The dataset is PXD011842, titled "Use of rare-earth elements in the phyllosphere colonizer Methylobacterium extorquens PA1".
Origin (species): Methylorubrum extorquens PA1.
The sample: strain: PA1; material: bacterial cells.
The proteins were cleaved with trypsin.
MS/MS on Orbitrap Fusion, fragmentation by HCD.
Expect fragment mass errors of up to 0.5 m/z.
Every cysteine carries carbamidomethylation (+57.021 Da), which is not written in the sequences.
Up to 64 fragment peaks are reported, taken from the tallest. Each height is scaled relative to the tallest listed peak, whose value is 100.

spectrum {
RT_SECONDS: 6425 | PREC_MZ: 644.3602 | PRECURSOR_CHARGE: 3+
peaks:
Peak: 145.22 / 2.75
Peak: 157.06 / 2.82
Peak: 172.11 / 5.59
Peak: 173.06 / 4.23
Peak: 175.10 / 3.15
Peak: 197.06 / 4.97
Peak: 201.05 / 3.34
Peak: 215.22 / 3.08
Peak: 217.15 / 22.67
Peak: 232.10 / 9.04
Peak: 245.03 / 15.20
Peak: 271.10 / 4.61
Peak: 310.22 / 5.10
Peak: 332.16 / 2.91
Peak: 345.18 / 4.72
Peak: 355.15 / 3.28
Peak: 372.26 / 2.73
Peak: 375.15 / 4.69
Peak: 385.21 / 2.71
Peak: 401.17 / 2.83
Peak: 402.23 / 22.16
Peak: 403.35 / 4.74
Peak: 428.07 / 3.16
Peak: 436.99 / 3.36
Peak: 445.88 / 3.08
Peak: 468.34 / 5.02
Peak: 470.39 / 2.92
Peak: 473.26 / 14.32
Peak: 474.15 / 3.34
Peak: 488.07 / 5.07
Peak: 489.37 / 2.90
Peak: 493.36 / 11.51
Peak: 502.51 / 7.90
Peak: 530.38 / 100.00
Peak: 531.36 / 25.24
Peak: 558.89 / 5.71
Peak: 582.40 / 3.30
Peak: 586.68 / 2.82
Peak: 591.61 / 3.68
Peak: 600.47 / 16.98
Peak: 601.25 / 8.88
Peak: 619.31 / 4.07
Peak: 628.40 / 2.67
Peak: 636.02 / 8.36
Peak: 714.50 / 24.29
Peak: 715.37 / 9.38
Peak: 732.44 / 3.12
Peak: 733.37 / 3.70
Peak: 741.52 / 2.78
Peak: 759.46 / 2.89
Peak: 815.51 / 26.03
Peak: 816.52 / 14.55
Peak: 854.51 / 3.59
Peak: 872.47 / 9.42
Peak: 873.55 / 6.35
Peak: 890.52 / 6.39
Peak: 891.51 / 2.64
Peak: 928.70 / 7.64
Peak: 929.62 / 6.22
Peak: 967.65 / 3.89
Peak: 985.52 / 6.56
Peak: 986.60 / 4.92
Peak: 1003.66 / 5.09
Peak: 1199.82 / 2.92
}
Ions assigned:
y6	530.38
y9	815.51
y6 iso1	531.36
y8	714.50
a2	217.15
y4	402.23
y13²⁺ or b12-H2O²⁺	600.47
b2	245.03
y9 iso1	816.52
y5	473.26
b10-H2O²⁺	493.36
b9-H2O	872.47
y8 iso1	715.37
y2	232.10
b13-H2O²⁺	636.02
b10²⁺	502.51
y10	928.70
b10-H2O	985.52
b9	890.52
b9-H2O iso1	873.55
b11²⁺	558.89
b10	1003.66
b10-H2O iso1	986.60
y4 iso1	403.35
y3	345.18
b6	619.31
y5 iso1	474.15
y1	175.10
b7	732.44
y13	1199.82
b3	332.16
b4-H2O	401.17
y4-NH3	385.21
b9 iso1	891.51
Sequence: MLSSAEIGTLITALGAGIGR, 99%
Molecular formula: C83H147N23O27S
Calculated mass: 1930.0557 Da
Mass error: +1.6 ppm
Explained intensity: 78%
Source protein: DNA gyrase subunit B (gyrB, A0A2N9ARK0)
Position in protein: 473-492
Observed mass: 1930.059 Da